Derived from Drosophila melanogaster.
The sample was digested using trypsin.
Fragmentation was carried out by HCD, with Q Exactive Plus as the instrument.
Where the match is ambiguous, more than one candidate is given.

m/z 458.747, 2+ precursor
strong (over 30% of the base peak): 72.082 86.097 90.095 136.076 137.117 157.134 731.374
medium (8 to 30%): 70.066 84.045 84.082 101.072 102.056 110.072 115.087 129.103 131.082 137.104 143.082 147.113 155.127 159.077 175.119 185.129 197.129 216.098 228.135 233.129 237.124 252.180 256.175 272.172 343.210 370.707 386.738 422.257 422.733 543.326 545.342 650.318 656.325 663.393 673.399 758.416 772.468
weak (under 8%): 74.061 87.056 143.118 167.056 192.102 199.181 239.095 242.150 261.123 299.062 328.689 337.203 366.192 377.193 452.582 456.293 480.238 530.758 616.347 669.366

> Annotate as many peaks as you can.
y1 +R (175.119); y2 +P (272.172); y3 +A (343.210); y4 +L (456.293); y5 +S (543.326); y7 +SQ (758.416); b2 +SA (159.077); y7-H2O 2+ (370.707); a2 (131.082); imm P (70.066); imm Q-NH3 (84.045); imm L/I (86.097); imm Q (101.072)

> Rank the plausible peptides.
SASQSLAPR
Probability correct: 0.99